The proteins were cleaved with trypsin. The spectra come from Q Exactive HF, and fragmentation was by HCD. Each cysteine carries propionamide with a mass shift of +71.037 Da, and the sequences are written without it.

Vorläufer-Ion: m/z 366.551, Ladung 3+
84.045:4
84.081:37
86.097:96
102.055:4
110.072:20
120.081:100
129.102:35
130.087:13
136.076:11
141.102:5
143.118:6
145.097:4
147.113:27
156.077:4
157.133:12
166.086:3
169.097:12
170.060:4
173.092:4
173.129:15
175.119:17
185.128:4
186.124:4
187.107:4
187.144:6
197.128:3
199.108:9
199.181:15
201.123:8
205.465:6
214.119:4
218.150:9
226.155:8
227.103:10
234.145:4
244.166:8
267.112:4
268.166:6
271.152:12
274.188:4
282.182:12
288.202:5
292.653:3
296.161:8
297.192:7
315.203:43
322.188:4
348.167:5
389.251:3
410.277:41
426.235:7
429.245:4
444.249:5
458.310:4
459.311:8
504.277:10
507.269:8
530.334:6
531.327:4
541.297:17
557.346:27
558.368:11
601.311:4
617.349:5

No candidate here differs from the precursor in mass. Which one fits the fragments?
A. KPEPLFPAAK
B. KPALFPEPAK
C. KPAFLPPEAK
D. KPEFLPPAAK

B, peptide KPALFPEPAK.

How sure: 0.99
Annotated peaks:
120.081 → F immonium
86.097 → L/I immonium
315.203 → y3
410.277 → b4
84.081 → K-NH3 immonium
129.102 → y1-H2O
147.113 → y1
557.346 → b5
541.297 → y5
130.087 → y1-NH3
271.152 → y5++
157.133 → internal AL-CO
169.097 → internal PA
282.182 → internal PAL
227.103 → internal PE
218.150 → y2
199.108 → internal PE-CO
226.155 → b2
201.123 → y2-NH3
426.235 → y4-H2O
297.192 → b3
141.102 → internal PA-CO
444.249 → y4
185.128 → internal AL
84.045 → E-H2O immonium
102.055 → E immonium
197.128 → b4-NH3++